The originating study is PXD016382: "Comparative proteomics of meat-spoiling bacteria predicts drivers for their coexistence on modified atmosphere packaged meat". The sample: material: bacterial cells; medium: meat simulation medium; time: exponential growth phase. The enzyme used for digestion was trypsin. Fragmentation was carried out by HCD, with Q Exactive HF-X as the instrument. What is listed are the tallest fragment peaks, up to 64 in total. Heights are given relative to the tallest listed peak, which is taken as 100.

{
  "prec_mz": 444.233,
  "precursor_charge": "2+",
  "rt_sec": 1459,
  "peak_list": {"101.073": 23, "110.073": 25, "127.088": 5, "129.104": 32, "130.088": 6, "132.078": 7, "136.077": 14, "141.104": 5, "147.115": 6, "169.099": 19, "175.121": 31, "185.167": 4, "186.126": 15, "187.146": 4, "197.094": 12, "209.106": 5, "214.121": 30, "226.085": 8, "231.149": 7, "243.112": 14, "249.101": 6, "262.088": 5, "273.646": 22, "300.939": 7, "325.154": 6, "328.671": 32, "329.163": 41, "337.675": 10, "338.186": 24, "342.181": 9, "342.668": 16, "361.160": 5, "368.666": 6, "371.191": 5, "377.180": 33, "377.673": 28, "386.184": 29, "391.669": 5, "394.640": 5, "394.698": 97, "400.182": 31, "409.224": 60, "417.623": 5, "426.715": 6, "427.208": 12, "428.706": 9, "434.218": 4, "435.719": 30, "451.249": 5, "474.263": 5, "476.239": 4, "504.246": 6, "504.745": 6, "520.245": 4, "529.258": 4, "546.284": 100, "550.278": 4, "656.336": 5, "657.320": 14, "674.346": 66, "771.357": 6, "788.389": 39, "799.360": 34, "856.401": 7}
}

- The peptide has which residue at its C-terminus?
  Arginine, symbol R.

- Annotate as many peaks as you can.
  175.121 is y1, 338.186 is y2, 409.224 is y3, 546.284 is y4, 273.646 is y4²⁺, 674.346 is y5, 337.675 is y5²⁺, 788.389 is y6, 394.698 is y6²⁺, 214.121 is b2, 342.181 is b3, 550.278 is b5, 529.258 is y4-NH3, 657.320 is y5-NH3, 329.163 is y5-NH3²⁺, 771.357 is y6-NH3, 386.184 is y6-NH3²⁺, 197.094 is b2-NH3, 325.154 is b3-NH3, 186.126 is a2, 435.719 is p-NH3²⁺, 209.106 is internal HA, 243.112 is internal NQ, 101.073 is Q immonium, 110.073 is H immonium, 136.077 is Y immonium

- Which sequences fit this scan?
  VNQHAYR [confident]

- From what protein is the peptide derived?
  ABC transporter permease (KIJ07_01290, A0ABS7V286, Leuconostoc gelidum), residues 218 to 224 (not unique: other genes encoding it, 2).

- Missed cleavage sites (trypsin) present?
  None were missed.

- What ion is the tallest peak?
  That's y4 at m/z 546.284, in other words the last 4 residues (HAYR), charge 1+.